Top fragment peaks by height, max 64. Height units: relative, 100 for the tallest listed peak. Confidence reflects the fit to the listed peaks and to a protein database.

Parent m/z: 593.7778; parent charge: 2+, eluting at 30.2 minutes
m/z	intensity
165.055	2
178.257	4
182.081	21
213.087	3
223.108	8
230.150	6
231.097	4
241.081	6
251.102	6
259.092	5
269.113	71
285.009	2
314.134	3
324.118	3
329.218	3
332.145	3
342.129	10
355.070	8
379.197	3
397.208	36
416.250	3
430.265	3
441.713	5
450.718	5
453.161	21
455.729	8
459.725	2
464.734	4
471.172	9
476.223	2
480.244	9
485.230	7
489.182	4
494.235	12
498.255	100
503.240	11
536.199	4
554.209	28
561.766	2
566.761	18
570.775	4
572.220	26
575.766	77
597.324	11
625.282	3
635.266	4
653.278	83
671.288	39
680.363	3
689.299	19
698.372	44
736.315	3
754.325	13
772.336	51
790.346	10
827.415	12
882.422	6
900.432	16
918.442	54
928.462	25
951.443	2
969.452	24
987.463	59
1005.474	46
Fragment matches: 182.08 [y1 +Y], 269.11 [y2 +S], 397.21 [y3 +K], 498.26 [y4 +T], 597.32 [y5 +V], 698.37 [y6 +T], 827.42 [y7 +E], 928.46 [y8 +T], 464.73 [y8^2], 259.09 [b2 +EE], 489.18 [b4 +TE], 689.30 [b6 +TV], 790.35 [b7 +T], 918.44 [b8 +K], 459.73 [b8^2], 1005.47 [b9 +S], 503.24 [b9^2], 251.10 [y2-H2O], 379.20 [y3-H2O], 480.24 [y4-H2O], 680.36 [y6-H2O], 455.73 [y8-H2O^2], 241.08 [b2-H2O], 342.13 [b3-H2O], 471.17 [b4-H2O], 572.22 [b5-H2O], 671.29 [b6-H2O], 772.34 [b7-H2O], 900.43 [b8-H2O], 450.72 [b8-H2O^2], 987.46 [b9-H2O], 494.24 [b9-H2O^2], 231.10 [a2], 332.15 [a3], 230.15 [internal-TK], 329.22 [internal-VTK], 416.25 [internal-VTKS], 430.27 [internal-TVTK]
Candidates, best first:
1. EETETVTKSY (0.99)
Modified residues: none; Elemental formula: C50H79N11O22; Theoretical neutral mass: 1185.5401 Da; Mass error: +0.8 ppm; Backbone bonds with an ion: 8 of 9; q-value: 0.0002; Protein: Caldesmon (CALD1, Q05682); Organism: Homo sapiens; Residues the ladder does not order: none

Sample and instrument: This one is from Homo sapiens. Sample conditions: material: brain tumor tissue; clinical group: medulloblastoma; extract: HLA class I immunoprecipitation (W6/32). The samples were not digested with a protease. The peptide ions were fragmented by CID; the mass spectrometer was Orbitrap Fusion Lumos.